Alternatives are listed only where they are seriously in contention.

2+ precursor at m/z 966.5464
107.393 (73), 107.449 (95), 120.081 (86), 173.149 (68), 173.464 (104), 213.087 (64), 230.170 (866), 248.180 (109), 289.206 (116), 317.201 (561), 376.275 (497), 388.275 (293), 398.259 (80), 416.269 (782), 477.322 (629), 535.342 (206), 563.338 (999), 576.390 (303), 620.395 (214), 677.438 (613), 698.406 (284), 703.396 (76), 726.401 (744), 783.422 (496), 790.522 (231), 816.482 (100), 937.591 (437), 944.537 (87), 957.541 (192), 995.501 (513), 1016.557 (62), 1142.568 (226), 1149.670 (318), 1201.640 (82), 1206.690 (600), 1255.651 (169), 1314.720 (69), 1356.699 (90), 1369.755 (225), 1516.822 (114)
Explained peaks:
120.08  F immonium
213.09  int. PD
230.17  tag ion
289.21  a1
317.20  b1
376.28  y1
388.28  a2
398.26  b2-H2O
416.27  b2
477.32  y2
535.34  a3
563.34  b3
576.39  y3
677.44  y4
698.41  a4
726.40  b4
783.42  b5
790.52  y5
937.59  y6
957.54  precursor-H2O²⁺
995.50  b7
1142.57  b8
1149.67  y8
1206.69  y9
1255.65  b9
1356.70  b10
1369.76  y10
1516.82  y11
Candidate: [TMT6plex]-SVFYGPDFITVTK[TMT6plex] [99%]
PTMs: a TMT 6/10/11-plex tag on the N-terminus and a TMT 6/10/11-plex tag on K13 | Explained intensity: 90% | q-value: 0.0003 | Protein match: Nifu-like protein (CTHT_0002160, G0RZ94) | Protein positions: 132-144 | Species: Chaetomium thermophilum

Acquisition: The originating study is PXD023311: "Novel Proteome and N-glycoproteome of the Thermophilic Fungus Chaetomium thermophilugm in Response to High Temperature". Origin (species): Thermochaetoides thermophila. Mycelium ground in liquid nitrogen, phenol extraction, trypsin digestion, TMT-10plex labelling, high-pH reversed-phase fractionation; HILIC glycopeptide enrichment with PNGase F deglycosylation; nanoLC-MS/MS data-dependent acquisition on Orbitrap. Sample details: strain: CGMCC 3.17990; material: mycelium; medium: CCM medium; time: 3 days growth; temperature: 30, 50 and 55 °C mixed in one TMT set; fraction: 18. Cleaved with trypsin. The mass spectrometer used was Q Exactive Plus, with HCD as the fragmentation method.